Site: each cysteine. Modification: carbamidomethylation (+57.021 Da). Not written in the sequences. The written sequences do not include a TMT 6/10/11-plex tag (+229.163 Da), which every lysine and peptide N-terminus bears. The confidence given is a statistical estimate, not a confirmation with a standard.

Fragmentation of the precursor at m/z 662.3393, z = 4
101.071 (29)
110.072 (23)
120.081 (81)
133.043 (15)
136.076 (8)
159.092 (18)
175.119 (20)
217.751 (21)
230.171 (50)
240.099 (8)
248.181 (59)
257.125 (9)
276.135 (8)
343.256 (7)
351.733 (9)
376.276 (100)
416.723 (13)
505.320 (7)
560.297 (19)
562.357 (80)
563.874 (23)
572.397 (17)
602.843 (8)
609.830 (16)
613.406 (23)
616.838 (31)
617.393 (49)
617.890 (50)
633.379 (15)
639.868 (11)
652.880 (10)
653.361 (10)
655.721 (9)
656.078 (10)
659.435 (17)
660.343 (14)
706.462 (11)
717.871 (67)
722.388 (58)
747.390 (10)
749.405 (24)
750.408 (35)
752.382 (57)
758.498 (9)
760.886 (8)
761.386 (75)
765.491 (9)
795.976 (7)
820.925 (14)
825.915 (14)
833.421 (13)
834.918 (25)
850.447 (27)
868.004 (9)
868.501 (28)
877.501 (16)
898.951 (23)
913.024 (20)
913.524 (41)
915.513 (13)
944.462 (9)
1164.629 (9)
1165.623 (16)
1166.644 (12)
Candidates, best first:
1. KDQECISDSFQQCWK [firm]
Modifications: only the fixed ones; Elemental formula: C106[13C]12H183N26[15N]3O35S2; Precursor error: +3.6 ppm; Share of listed intensity explained: 52%; Cleavages seen: 10 of 14; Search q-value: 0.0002; Source protein: Thyroid hormone receptor interactor 4 (Trip4, A0ABK0LWZ7); Species: Rattus norvegicus; Measured neutral mass: 2645.328 Da; Residues the ladder does not order: K1-D2, Q3-C5, S7-D8
Fragment matches:
ion	m/z
y1 +K	376.276
y2 +W	562.357
y3 +C	722.388
y4 +Q	850.447
b2++ +KD	351.733
b5++ +QEC	560.297
b6++ +I	616.838
b8++ +SD	717.871
b9++ +S	761.386
b10++ +F	834.918
b11++ +Q	898.951
y4-NH3	833.421
b9-H2O++	752.382
b10-H2O++	825.915
int(QQ)	257.125
int(FQ)	276.135
Imm-Q	101.071
Imm-F	120.081
Imm-C(cam)	133.043
Imm-W	159.092
cleaved tag	230.171

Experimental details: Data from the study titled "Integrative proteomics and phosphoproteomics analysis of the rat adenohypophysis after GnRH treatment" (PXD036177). Species of origin: Rattus norvegicus. The sample: material: adenohypophysis; multiplexed conditions: negative control and GnRH (gonadorelin) treated. Protease for the digest: trypsin. The measurements used Q Exactive HF as the mass spectrometer and HCD for fragmentation.